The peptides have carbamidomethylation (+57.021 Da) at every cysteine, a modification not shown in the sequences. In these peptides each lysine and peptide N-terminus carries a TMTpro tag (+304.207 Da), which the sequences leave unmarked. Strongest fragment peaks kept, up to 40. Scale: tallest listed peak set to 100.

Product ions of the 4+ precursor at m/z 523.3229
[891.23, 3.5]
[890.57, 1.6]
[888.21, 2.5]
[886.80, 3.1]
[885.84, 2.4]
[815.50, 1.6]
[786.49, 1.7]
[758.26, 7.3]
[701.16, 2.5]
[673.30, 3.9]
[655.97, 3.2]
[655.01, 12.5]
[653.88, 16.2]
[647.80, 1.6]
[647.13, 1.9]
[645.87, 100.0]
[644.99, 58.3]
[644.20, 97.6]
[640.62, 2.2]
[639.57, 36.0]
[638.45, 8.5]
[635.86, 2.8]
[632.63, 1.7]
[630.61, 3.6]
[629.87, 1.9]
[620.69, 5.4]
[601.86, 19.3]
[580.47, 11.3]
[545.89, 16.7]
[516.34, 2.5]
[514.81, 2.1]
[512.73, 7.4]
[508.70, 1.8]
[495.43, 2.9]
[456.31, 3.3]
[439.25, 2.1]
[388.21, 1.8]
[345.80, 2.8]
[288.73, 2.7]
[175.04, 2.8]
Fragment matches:
* 175.04 = y1+
* 456.31 = y4+
* 495.43 = y6++
* 580.47 = y8++
* 644.20 = y9++
* 701.16 = y10++
* 758.26 = y11++
* 288.73 = b2++
* 345.80 = b3++
* 545.89 = b9+++
* 639.57 = b12+++
* 439.25 = y4-NH3+
* 673.30 = b3-NH3+
* 601.86 = b8++ or b11+++
Best hit: RDNIQGITKPAIR - 0.99
Calculated monoisotopic mass: 2089.2617 Da
Source protein: Histone H4 (H4c1, P62806)
Taxon: Mus musculus
Specificity: one end was not made by the enzyme
Stretches of unproven order: R1-D2, G6-I7, T8-K9, P10-I12

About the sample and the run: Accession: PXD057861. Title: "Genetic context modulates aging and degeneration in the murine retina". Origin (species): Mus musculus. Digested with trypsin. Acquired on Orbitrap Eclipse with CID. Fragment masses are of low resolution, good to about 0.5 m/z.